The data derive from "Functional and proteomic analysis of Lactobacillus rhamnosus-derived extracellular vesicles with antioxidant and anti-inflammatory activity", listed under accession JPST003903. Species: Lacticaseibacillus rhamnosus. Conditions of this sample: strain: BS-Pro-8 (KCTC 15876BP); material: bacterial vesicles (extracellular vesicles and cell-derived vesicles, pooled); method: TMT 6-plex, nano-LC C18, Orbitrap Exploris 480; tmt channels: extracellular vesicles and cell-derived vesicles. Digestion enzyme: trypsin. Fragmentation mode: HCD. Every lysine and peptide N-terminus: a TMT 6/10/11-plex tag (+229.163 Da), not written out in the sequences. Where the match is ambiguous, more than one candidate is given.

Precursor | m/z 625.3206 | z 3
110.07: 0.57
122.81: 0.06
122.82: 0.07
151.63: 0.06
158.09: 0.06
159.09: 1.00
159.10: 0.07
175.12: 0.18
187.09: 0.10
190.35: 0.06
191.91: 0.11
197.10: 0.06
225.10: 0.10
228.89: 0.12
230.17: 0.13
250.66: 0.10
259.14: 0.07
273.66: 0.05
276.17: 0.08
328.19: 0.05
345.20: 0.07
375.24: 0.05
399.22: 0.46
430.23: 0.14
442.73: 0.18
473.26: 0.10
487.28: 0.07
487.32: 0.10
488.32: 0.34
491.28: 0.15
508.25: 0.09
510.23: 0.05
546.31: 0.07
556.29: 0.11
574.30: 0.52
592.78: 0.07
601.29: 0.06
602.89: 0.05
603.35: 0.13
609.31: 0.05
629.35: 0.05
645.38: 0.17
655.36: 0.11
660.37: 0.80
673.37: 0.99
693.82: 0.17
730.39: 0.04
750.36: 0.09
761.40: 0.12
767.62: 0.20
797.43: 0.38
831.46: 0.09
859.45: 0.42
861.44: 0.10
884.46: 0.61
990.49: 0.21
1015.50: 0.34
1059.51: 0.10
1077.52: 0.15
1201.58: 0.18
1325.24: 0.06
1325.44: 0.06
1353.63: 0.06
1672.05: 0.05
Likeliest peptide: DQTVWMSHGDLVTR
Confidence: 99%
Calculated monoisotopic mass: 1872.9355 Da
Precursor error: +2.4 ppm
Cleavages seen: 13 of 13
From protein: GMP synthase [glutamine-hydrolyzing] (guaA, O85192)
Protein positions: 131-144
Organism: Lacticaseibacillus rhamnosus
Neutral mass: 1872.940 Da
Residues whose order the peaks leave open: none
Fragment assignments: imm(H) (110.07); y(1)-NH3 (158.09); imm(W) (159.09); y(1) (175.12); int(SH-CO) (197.10); int(SH) (225.10); whole tag (230.17); y(2)-NH3 (259.14); y(2) (276.17); int(DLV) (328.19); b(1) (345.20); y(3) (375.24); y(7)++ (399.22); y(8)++ (442.73); b(2) (473.26); y(4) (488.32); y(9)++ (508.25); a(3) (546.31); b(3)-H2O (556.29); b(3) (574.30); y(10)-NH3++ (592.78); y(10)++ (601.29); y(5) (603.35); a(4) (645.38); b(4)-H2O (655.36); y(6) (660.37); b(4) (673.37); b(10)++ (693.82); b(11)++ (750.36); y(7) (797.43); a(5) (831.46); b(5) (859.45); y(8) (884.46); b(6) (990.49); y(9) (1015.50); b(7)-H2O (1059.51); b(7) (1077.52); y(10) (1201.58)